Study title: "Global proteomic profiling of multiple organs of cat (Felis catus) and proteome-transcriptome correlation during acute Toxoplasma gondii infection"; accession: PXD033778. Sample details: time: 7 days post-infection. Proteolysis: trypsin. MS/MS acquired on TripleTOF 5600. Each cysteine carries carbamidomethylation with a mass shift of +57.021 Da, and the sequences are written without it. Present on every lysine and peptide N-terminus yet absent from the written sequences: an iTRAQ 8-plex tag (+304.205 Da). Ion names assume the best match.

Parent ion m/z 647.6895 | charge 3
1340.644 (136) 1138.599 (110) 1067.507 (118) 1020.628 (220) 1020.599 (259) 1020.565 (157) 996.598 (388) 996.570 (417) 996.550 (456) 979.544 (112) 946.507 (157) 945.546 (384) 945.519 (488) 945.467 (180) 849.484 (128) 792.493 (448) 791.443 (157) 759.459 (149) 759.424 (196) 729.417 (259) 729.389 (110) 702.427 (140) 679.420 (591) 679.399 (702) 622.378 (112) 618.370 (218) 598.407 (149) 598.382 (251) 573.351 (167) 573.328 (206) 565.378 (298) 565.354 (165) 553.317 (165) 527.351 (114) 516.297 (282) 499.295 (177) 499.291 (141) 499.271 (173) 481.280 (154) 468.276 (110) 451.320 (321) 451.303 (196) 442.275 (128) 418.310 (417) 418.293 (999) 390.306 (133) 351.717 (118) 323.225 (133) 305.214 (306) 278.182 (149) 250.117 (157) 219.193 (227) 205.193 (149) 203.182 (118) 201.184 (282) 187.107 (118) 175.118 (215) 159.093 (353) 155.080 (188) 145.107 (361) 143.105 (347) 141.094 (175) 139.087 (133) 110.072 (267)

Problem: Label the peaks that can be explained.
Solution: y1 +R 175.118, y4 +PLM 516.297, y6 +NV 729.417, y9 +PGL 996.570, b1 +H 442.275, b2 +G 499.295, b4 +FL 759.459, b5 +W 945.519, y4-NH3 499.271, y9-NH3 979.544, b2-H2O 481.280, a3 618.370, H immonium 110.072, W immonium 159.093, intact tag 305.214

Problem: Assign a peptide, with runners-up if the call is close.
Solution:
#1 HGFLWPGLNVPLMR, 90%

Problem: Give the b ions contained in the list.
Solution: b1, b2, b4 and b5.